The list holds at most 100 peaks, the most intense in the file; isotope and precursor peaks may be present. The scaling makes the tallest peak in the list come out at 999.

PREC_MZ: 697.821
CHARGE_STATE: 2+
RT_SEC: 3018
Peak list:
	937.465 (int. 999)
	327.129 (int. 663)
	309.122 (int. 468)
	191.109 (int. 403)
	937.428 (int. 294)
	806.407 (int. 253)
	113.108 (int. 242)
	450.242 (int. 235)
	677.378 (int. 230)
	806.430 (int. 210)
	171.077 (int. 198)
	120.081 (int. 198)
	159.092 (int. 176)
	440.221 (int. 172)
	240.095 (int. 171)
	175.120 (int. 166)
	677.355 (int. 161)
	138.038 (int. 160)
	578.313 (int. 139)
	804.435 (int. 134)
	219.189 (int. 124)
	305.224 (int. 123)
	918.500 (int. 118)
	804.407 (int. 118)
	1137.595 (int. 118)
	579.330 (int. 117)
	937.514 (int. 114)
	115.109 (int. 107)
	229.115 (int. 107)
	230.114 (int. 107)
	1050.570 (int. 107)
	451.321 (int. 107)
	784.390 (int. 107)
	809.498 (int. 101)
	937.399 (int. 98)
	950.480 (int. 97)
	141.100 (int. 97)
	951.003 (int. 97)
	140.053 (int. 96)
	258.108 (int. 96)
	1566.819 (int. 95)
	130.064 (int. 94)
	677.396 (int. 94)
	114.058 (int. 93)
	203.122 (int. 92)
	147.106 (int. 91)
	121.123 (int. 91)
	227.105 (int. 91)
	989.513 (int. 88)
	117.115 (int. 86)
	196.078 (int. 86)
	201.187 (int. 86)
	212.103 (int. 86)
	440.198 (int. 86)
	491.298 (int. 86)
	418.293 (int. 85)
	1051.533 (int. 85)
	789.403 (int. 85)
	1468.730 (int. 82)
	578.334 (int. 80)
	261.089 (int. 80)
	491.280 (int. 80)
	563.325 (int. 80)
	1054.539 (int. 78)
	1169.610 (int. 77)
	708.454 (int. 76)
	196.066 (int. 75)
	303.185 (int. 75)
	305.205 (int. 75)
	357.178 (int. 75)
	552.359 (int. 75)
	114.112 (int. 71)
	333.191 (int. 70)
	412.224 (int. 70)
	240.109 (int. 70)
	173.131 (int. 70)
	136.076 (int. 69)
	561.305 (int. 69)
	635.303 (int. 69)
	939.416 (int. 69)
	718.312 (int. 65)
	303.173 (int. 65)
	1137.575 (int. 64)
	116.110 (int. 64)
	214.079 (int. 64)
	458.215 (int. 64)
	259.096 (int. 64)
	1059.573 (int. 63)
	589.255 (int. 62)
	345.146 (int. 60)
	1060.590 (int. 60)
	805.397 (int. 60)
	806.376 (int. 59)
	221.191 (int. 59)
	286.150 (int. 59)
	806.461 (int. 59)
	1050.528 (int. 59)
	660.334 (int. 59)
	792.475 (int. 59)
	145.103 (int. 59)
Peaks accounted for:
175.120  y1 +R
303.173  y2 +Q
450.242  y3 +F
563.325  y4 +L
677.378  y5 +N
806.407  y6 +E
937.465  y7 +M
1050.528  y8 +I
1137.575  y9 +S
171.077  b2 +(+42.01)-AG
258.108  b3 +S
345.146  b4 +S
458.215  b5 +I
589.255  b6 +M
718.312  b7 +E
286.150  y2-NH3
660.334  y5-NH3
789.403  y6-NH3
240.095  b3-H2O
327.129  b4-H2O
440.221  b5-H2O
230.114  a3
357.178  int ENL
113.108  reporter
114.112  reporter
115.109  reporter
116.110  reporter
117.115  reporter
Rank 1: (+42.01)-AGSSIMENLFQR
Est. probability: 99%
Modifications: acetylation on the N-terminus; Cleavages seen: 10 of 11; Measured neutral mass: 1393.627 Da; Residues the ladder does not order: A1-G2

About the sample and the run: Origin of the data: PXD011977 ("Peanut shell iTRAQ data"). Sample from Arachis hypogaea. Sample conditions: run type: fraction series; material: shell; extract: high-pH reversed-phase peptide fraction; itraq channels: mixed treatment conditions. Cleaved with trypsin. Spectrometer: TripleTOF 5600.